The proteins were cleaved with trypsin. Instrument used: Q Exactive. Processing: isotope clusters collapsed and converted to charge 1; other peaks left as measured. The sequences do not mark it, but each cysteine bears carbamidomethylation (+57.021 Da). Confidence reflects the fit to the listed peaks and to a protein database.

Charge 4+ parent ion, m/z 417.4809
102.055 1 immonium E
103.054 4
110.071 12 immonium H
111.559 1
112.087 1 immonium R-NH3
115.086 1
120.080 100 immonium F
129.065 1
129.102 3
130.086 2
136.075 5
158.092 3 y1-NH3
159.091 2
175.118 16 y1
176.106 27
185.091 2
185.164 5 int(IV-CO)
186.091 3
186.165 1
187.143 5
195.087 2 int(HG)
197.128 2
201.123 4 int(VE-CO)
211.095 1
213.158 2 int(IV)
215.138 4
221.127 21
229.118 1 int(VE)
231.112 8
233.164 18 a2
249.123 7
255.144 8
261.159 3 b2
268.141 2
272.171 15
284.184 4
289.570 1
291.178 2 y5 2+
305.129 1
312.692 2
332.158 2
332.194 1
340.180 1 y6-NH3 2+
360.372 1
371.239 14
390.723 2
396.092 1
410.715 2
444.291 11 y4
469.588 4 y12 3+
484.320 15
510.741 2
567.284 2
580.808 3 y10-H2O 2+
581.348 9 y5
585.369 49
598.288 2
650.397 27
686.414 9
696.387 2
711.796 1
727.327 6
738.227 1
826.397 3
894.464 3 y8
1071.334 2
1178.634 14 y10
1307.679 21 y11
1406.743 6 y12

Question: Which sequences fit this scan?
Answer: FIVEQRPTDHGLVR 99%

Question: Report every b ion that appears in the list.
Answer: b2.